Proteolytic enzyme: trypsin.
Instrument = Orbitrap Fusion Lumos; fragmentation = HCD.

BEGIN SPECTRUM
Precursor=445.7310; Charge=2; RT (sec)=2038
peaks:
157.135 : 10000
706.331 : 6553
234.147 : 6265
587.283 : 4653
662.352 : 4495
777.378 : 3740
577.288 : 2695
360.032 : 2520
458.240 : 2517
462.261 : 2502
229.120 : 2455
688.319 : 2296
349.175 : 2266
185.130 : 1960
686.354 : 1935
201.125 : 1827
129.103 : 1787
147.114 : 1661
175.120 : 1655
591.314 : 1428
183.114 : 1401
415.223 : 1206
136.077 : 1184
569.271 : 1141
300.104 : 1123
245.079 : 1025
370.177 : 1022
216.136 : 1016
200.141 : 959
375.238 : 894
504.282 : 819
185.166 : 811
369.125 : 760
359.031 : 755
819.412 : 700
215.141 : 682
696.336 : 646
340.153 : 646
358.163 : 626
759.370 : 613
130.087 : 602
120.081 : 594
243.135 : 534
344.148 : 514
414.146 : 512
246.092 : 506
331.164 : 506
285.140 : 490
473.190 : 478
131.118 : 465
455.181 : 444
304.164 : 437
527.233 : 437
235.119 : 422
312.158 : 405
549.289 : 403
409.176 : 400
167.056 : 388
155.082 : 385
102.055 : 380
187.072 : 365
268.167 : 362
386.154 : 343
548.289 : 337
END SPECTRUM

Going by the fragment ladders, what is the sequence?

Precursor m/z = 445.7310, charge = 2+, neutral mass = 889.447 Da.

Beginning at water plus a proton (19.018), read the y ions from the C-terminus:
y1 147.114: +128.096 = K
y2 234.147: +87.033 = S
y3 349.175: +115.028 = D
y4 462.261: +113.086 = L/I
y5 577.288: +115.027 = D
y6 706.331: +129.043 = E
y7 819.412: +113.081 = L/I
Last y ion to MH+: 71.04 = A

We match the spectrum to ALEDLDSK, calculated mass 889.439 Da. The mass differences alone cannot distinguish L from I.

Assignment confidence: almost certain
Peak labels: 157.135 = a2, 706.331 = y6, 234.147 = y2, 577.288 = y5, 462.261 = y4, 688.319 = y6-H2O, 349.175 = y3, 185.130 = b2, 129.103 = y1-H2O, 147.114 = y1, 245.079 = internal-ED, 216.136 = y2-H2O, 819.412 = y7, 215.141 = internal-LE-CO, 340.153 = internal-LED-H2O, 358.163 = internal-LED, 130.087 = y1-NH3, 243.135 = internal-LE, 344.148 = internal-DLD, 331.164 = y3-H2O, 473.190 = internal-EDLD, 102.055 = imm E
Probably co-isolated: LDASESLR, 2+, precursor 445.74. Ions: 175.120 = y1, 229.120 = b2, 375.238 = y3, 504.282 = y4, 591.314 = y5, 662.352 = y6, 777.378 = y7